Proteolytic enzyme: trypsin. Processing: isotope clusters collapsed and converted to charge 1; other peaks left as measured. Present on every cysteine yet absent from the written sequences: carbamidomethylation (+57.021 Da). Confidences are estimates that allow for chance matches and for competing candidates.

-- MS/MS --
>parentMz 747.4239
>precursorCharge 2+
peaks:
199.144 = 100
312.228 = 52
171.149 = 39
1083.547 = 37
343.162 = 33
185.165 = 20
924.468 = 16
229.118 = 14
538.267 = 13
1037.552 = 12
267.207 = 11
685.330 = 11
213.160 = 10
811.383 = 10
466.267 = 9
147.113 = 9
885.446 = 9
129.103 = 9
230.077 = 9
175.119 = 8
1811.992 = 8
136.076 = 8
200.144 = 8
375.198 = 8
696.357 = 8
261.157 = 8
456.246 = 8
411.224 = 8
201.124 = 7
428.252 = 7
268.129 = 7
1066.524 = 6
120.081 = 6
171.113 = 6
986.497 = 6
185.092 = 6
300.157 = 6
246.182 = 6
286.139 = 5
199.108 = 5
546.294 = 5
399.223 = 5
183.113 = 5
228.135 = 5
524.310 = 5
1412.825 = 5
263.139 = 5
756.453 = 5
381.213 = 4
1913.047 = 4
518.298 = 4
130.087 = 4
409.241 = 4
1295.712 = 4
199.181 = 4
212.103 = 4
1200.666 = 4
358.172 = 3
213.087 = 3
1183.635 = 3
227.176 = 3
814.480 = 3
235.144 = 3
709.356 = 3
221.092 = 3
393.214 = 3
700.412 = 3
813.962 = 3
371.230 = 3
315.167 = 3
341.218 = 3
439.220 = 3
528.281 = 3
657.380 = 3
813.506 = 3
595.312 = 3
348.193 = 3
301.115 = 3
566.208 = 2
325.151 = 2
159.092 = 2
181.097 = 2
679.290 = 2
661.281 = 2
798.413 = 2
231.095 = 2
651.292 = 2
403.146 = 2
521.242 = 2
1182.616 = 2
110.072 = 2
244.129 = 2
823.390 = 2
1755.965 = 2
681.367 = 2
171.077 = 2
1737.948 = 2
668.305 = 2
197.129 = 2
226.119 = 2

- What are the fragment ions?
  147.11 -> y1 | 261.16 -> y2 | 375.20 -> y3 | 538.27 -> y4 | 685.33 -> y5 | 798.41 -> y6 | 885.45 -> y7 | 986.50 -> y8 | 1083.55 -> y9 | 1182.62 -> y10 | 199.14 -> b2 | 312.23 -> b3 | 129.10 -> y1-H2O | 130.09 -> y1-NH3 | 244.13 -> y2-NH3 | 358.17 -> y3-NH3 | 668.31 -> y5-NH3 | 1066.52 -> y9-NH3 | 171.15 -> a2 | 171.11 -> internal PT-CO | 181.10 -> internal PT-H2O | 183.11 -> internal SL-H2O | 185.17 -> internal VI-CO | 197.13 -> internal VP | 199.11 -> internal PT | 201.12 -> internal SL | 213.16 -> internal VI | 268.13 -> internal PTS-H2O | 286.14 -> internal PTS | 348.19 -> internal SLF | 399.22 -> internal PTSL | 546.29 -> internal PTSLF | 709.36 -> internal PTSLFY | 120.08 -> immonium F | 136.08 -> immonium Y

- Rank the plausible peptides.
  VVIVPTSLFYNNK (confident)

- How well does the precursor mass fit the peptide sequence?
  m/z calculated: 747.4218. Resulting error: +2.9 ppm.